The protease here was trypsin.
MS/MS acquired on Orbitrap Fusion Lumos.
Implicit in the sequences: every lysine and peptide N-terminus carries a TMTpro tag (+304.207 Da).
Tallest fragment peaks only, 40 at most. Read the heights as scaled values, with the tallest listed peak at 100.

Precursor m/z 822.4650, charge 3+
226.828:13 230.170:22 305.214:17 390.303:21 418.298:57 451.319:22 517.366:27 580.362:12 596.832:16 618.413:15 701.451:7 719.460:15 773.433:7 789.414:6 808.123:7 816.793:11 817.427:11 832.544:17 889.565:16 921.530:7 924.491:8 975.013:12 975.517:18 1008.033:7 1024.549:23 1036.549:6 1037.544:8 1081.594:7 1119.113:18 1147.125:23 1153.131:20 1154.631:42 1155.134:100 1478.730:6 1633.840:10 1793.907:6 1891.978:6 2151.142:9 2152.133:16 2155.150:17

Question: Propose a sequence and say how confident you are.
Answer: {"IVTTLGPATDRDNNLEK": 0.99}

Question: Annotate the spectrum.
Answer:
tag ion	305.214
a_1	390.303
b_1	418.298
y_1	451.319
b_2	517.366
y_2	580.362
y_7++	596.832
b_3	618.413
b_4-H2O	701.451
b_4	719.460
precursor-NH3+++	816.793
y_12++	817.427
b_5	832.544
b_6	889.565
y_5	921.530
y_14++	924.491
y_15++	975.013
y_15++ isotope	975.517
b_16++	1008.033
y_16++	1024.549
y_6	1036.549
y_12	1633.840

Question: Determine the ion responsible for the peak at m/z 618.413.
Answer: The ion observed at m/z 618.413 is b_3. It represents the first 3 residues (IVT), charge 1+.

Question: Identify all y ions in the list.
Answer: y1, y2, y5, y6, y7, y12, y14, y15 and y16.

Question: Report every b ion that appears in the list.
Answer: b1, b2, b3, b4, b5, b6 and b16.